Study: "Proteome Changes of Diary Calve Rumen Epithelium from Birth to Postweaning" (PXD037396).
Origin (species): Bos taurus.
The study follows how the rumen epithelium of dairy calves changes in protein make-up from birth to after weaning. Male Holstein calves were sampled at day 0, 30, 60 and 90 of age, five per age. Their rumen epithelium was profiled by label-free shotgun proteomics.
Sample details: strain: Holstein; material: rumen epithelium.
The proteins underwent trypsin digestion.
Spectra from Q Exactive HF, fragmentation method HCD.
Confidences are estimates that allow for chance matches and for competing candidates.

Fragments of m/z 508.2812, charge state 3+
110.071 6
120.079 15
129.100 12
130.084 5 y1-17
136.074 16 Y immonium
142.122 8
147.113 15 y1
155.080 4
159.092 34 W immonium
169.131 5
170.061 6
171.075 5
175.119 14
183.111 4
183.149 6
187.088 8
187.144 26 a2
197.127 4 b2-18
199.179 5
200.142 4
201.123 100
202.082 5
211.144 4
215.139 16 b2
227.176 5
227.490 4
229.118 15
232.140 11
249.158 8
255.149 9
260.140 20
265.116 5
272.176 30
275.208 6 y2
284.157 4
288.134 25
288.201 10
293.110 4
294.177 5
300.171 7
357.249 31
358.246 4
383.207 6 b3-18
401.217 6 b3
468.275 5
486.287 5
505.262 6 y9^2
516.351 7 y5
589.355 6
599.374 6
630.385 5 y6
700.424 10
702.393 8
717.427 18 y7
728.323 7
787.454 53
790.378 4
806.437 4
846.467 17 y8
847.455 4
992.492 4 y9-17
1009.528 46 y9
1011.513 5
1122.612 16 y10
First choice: ITWIYESNGALKK
Confidence in the match: 0.99
Theoretical neutral mass: 1521.8191 Da
Mass error: +1.7 ppm
Explained intensity: 32%
Cleavages seen: 9 of 12
Measured neutral mass: 1521.822 Da
Apparently also in the isolation window: DISTLEPLK (2+, m/z 508.29): b2 229.118, y3 357.249, y5 599.374, y6 700.424, y7 787.454